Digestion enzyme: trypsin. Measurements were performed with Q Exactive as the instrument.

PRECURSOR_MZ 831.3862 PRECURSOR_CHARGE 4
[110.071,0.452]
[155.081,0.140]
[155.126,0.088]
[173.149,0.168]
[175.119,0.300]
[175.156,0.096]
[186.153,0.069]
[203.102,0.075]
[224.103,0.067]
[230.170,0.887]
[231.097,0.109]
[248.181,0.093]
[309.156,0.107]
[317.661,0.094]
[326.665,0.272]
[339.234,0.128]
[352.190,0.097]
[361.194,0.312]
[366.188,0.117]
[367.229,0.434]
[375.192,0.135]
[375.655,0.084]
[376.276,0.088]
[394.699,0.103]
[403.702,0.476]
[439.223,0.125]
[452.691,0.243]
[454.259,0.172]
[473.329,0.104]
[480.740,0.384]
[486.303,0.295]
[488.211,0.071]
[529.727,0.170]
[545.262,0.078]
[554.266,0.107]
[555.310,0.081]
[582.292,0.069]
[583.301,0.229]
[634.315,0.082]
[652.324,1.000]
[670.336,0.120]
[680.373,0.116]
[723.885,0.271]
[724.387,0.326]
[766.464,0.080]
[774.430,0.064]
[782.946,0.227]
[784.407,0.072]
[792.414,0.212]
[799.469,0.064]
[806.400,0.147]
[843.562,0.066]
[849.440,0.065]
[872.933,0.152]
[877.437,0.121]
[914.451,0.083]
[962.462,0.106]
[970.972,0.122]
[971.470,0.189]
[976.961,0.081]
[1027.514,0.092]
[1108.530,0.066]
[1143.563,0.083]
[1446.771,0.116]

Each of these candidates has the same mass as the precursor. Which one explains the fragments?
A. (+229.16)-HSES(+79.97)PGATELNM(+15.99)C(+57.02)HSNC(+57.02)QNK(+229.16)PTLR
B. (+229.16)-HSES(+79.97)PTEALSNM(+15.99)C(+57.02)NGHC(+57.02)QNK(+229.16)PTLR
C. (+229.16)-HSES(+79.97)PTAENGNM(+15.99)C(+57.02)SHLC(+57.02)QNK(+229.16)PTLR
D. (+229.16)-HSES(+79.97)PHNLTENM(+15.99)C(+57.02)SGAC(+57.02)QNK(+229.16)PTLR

Final answer: A, (+229.16)-HSES(+79.97)PGATELNM(+15.99)C(+57.02)HSNC(+57.02)QNK(+229.16)PTLR. Matches (b and y ions) = 13 for A, 7 for B, 7 for C and 7 for D.

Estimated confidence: almost certain, 99%
Fragment matches:
- 652.324: b4-H3PO4
- 230.170: tag ion
- 403.702: b6-H3PO4++
- 110.071: immonium H
- 367.229: b1
- 724.387: y10++ isotope
- 175.119: y1
- 486.303: y4
- 326.665: b4-H3PO4++
- 723.885: y10++
- 452.691: b6++
- 583.301: b3
- 792.414: y11++
- 454.259: b2
- 529.727: b8-H2O++
- 806.400: b6-H3PO4
- 155.081: internal-PG
- 375.192: b5-H3PO4++
- 339.234: a1
- 439.223: b7-H3PO4++
- 877.437: b7-H3PO4
- 1446.771: y10
- 680.373: y9++
- 231.097: internal-TE
- 554.266: b9-H3PO4++
- 375.655: b4++
- 555.310: a3
- 203.102: internal-TE-CO
- 488.211: b7++
- 843.562: y5